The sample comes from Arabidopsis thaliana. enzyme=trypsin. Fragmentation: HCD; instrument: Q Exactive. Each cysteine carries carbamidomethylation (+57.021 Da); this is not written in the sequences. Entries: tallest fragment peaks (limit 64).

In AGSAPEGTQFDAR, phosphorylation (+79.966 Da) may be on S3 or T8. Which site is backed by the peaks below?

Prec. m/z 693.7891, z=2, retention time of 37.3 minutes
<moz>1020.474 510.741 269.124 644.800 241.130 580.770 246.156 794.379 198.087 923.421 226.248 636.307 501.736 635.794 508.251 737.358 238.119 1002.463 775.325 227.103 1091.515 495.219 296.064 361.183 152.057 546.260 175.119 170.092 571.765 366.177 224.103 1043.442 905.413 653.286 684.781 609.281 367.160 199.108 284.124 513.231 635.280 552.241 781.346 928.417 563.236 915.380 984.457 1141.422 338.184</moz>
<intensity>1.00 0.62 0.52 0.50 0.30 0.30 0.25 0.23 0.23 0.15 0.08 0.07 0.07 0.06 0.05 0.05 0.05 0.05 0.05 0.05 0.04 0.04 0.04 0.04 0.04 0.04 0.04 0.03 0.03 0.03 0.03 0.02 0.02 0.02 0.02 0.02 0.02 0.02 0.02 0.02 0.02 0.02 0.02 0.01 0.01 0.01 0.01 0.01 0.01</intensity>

Localization to S3 is in line with y9 2+ at 510.741, y7 at 794.379 and y9 at 1020.474; localization to T8 is not. The peptide is AGS[Phospho]APEGTQFDAR; the site is S3.

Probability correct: 99%
Marked peaks: 1020.474 = y9, 510.741 = y9 2+, 269.124 = b4-H3PO4, 644.800 = parent-H3PO4 2+, 580.770 = y11-H3PO4 2+, 246.156 = y2, 794.379 = y7, 198.087 = b3-H3PO4, 923.421 = y8, 636.307 = y5, 501.736 = y9-H2O 2+, 508.251 = y4, 737.358 = y6, 1002.463 = y9-H2O, 227.103 = int. PE, 1091.515 = y10, 495.219 = b6-H3PO4, 296.064 = b3, 361.183 = y3, 546.260 = y10 2+, 175.119 = y1, 366.177 = b5-H3PO4, 1043.442 = b11-H3PO4, 905.413 = y8-H2O, 653.286 = b8-H3PO4, 684.781 = parent-H2O 2+, 609.281 = y12-H3PO4 2+, 199.108 = int. PE-CO, 284.124 = int. PEG, 513.231 = int. PEGTQ, 552.241 = b7-H3PO4, 781.346 = b9-H3PO4, 928.417 = b10-H3PO4, 1141.422 = b11